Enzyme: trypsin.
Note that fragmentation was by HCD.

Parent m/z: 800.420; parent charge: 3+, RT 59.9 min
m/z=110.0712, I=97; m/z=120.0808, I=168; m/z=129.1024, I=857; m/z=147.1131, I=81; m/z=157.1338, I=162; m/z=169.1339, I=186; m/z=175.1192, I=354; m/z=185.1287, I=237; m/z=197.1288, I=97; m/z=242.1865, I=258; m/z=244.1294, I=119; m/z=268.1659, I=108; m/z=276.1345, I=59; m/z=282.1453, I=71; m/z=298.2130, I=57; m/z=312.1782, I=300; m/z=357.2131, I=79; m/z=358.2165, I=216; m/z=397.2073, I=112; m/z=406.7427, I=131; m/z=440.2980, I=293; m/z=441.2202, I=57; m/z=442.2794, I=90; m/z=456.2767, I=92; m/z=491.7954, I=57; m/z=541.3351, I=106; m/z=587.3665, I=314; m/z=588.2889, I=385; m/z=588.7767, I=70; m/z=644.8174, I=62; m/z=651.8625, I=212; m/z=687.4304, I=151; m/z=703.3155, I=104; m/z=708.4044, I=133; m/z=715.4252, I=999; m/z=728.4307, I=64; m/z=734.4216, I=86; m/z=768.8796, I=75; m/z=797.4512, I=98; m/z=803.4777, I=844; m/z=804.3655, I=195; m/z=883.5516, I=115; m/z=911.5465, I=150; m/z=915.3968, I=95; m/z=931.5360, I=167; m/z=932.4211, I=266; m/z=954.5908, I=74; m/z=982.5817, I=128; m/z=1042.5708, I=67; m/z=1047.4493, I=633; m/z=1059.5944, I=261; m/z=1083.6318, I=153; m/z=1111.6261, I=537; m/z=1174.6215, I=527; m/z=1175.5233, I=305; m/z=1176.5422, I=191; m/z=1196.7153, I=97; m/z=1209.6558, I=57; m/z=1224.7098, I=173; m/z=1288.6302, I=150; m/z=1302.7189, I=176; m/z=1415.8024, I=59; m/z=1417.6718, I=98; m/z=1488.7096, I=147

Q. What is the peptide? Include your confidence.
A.
1. RALVFQPVAELKDQTDFEHR (firm)

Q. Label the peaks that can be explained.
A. 110.0712 Imm-H | 120.0808 Imm-F | 157.1338 int AL-CO | 169.1339 int PV-CO | 175.1192 y1 | 185.1287 int AL | 197.1288 int PV | 242.1865 int LK | 244.1294 int KD | 268.1659 int PVA | 276.1345 int FQ | 312.1782 y2 | 357.2131 int LKD | 358.2165 b6^2+ | 397.2073 int PVAE | 406.7427 b7^2+ | 440.2980 b4 | 441.2202 y3 | 456.2767 b8^2+ | 491.7954 b9^2+ | 587.3665 b5 | 588.2889 y4 | 644.8174 y10^2+ | 687.4304 a6 | 703.3155 y5 | 715.4252 b6 | 734.4216 b13^2+ | 804.3655 y6 | 883.5516 a8 | 911.5465 b8 | 915.3968 y7-NH3 | 932.4211 y7 | 954.5908 a9 | 982.5817 b9 | 1047.4493 y8 | 1083.6318 a10 | 1111.6261 b10 | 1196.7153 a11 | 1224.7098 b11 | 1288.6302 y10 | 1417.6718 y11 | 1488.7096 y12

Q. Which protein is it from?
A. ATP-dependent 6-phosphofructokinase, muscle type (PFKM, P08237), residues 716 to 735.

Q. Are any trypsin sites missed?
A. missed=2; after R1 and K12.

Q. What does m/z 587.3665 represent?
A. m/z 587.3665, ion b5, the first 5 residues (RALVF), charge 1+.

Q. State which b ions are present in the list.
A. b4, b5, b6, b7, b8, b9, b10, b11 and b13.